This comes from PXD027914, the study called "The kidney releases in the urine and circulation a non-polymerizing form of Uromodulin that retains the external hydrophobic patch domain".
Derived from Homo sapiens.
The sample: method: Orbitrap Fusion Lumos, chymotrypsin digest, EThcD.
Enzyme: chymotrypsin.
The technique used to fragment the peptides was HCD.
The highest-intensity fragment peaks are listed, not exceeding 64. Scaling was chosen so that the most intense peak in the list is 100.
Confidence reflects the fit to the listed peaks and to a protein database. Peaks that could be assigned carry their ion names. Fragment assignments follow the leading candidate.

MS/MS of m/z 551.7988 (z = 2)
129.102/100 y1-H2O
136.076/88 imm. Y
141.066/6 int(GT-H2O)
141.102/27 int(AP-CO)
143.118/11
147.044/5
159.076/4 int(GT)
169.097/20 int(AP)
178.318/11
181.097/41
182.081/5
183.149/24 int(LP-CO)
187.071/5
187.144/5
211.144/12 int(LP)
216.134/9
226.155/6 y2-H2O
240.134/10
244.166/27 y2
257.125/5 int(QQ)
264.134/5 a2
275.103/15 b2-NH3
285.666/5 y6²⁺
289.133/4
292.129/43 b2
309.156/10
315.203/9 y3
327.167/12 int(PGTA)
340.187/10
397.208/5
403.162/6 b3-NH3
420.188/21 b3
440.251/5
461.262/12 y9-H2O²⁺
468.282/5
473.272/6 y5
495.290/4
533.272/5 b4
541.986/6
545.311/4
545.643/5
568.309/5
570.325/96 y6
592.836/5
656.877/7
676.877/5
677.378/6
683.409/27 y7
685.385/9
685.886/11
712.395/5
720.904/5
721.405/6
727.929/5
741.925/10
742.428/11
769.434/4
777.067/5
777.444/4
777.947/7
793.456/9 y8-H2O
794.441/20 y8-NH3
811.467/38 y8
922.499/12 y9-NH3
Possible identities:
1. YQQLPGTAPK: 99%
Calculated monoisotopic mass: 1101.5819 Da; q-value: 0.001; Measured neutral mass: 1101.583 Da